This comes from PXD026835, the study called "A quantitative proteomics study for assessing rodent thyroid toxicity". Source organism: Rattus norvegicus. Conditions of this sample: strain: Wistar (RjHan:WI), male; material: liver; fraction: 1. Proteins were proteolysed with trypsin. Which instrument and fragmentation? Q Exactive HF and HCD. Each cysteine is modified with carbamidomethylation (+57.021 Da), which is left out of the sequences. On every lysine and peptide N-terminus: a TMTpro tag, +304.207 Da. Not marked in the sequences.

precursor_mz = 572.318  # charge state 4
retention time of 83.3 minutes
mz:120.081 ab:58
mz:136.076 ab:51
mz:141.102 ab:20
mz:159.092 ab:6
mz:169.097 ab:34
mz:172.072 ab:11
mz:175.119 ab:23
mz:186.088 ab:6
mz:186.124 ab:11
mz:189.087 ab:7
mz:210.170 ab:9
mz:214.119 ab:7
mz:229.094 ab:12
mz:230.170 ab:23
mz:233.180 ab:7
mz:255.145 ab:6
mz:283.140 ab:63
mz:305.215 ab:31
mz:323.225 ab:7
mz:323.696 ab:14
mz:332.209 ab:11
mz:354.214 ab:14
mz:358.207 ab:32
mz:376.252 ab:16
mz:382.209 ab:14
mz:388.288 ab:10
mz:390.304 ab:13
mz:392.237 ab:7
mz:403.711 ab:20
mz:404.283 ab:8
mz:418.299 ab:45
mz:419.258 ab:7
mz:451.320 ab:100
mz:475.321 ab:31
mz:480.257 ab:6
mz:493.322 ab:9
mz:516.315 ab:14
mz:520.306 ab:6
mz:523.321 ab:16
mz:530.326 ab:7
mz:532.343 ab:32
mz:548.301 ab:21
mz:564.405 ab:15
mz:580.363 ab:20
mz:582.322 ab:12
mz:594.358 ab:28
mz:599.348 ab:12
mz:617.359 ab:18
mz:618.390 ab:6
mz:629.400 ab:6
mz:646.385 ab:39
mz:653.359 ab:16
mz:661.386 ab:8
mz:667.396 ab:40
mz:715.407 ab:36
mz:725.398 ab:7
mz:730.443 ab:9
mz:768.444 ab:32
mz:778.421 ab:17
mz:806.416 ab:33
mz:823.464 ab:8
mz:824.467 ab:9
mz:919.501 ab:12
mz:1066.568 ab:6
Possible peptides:
* LGGNCIFAPANVTSEK (0.99)
Theoretical neutral mass: 2285.2335 Da | Share of listed intensity explained: 49% | Bonds covered: 11 of 15 | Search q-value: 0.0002 | Neutral mass: 2285.243 Da | Order taken from the database: A8-V12
Peak identities:
451.32 y1
283.14 int PAN
120.08 imm F
418.30 b1
667.40 y3
646.39 b4
806.42 b5
532.34 b3
768.44 y4
305.22 tag ion
475.32 b2
580.36 y2
778.42 a5
382.21 int PANV
390.30 a1
229.09 int GGN
919.50 b6
1066.57 b7
618.39 a4